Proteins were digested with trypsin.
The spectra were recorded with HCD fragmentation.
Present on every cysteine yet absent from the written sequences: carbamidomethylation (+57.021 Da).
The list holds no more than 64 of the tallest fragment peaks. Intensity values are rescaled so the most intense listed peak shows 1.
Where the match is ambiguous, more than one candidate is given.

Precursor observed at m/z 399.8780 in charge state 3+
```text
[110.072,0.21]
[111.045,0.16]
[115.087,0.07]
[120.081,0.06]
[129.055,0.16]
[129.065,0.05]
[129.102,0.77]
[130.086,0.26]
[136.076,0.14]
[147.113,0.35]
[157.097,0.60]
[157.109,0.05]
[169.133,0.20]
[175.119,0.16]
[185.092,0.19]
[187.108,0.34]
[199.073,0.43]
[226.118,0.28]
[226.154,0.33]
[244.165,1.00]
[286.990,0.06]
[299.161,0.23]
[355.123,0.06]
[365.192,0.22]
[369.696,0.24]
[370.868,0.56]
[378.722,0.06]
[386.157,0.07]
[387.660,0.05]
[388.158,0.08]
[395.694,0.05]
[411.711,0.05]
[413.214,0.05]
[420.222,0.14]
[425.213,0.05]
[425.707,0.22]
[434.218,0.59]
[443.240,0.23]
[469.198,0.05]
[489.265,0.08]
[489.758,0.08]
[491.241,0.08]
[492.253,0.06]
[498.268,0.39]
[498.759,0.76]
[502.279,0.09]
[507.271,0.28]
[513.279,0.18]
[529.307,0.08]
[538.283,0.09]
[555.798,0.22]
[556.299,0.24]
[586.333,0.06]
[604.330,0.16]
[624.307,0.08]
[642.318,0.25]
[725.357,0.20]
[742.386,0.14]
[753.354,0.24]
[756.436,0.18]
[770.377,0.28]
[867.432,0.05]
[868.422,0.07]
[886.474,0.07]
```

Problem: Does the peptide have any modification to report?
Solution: No reportable modification.

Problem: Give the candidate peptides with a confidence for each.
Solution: SPQENLREPK
Certainty: high

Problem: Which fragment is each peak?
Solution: 147.11 -> y1, 244.17 -> y2, 187.11 -> y3^2+, 529.31 -> y4, 756.44 -> y6, 378.72 -> y6^2+, 443.24 -> y7^2+, 507.27 -> y8^2+, 555.80 -> y9^2+, 370.87 -> y9^3+, 185.09 -> b2, 413.21 -> b7^2+, 129.10 -> y1-H2O, 130.09 -> y1-NH3, 226.15 -> y2-H2O, 498.27 -> y8-H2O^2+, 498.76 -> y8-NH3^2+, 157.10 -> a2, 513.28 -> int. ENLR, 556.30 -> y9^2+ M+1